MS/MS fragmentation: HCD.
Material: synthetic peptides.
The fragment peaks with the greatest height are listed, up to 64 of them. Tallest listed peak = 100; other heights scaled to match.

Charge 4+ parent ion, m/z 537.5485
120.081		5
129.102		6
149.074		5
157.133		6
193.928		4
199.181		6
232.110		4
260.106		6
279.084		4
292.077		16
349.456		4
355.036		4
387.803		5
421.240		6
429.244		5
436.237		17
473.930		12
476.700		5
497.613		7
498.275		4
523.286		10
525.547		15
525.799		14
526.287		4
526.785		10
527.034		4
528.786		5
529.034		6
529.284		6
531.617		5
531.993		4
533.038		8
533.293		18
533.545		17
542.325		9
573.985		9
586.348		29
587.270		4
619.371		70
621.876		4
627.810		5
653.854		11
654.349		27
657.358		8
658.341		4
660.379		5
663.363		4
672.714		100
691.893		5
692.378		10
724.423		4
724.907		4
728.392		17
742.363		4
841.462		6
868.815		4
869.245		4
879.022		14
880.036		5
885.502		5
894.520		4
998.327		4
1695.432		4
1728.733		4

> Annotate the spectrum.
m/z 672.714: y18³⁺
m/z 619.371: y17³⁺
m/z 586.348: y16³⁺
m/z 533.293: parent-NH3⁴⁺
m/z 436.237: b11³⁺
m/z 728.392: y7
m/z 533.545: parent-NH3⁴⁺ isotope
m/z 292.077: b2
m/z 879.022: y16²⁺
m/z 473.930: b12³⁺
m/z 653.854: b11²⁺
m/z 542.325: y5
m/z 533.038: parent-H2O⁴⁺
m/z 657.358: y6
m/z 497.613: b13³⁺
m/z 841.462: y8
m/z 421.240: y8²⁺
m/z 129.102: y1-H2O
m/z 260.106: C(cam)V internal
m/z 529.284: b9²⁺ isotope
m/z 429.244: y4
m/z 660.379: y12²⁺
m/z 528.786: b9²⁺
m/z 587.270: b5
m/z 724.423: y13²⁺
m/z 232.110: C(cam)V-CO internal

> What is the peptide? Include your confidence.
* MC(cam)VPVLKDILHLADLPGQK (prob. 99%)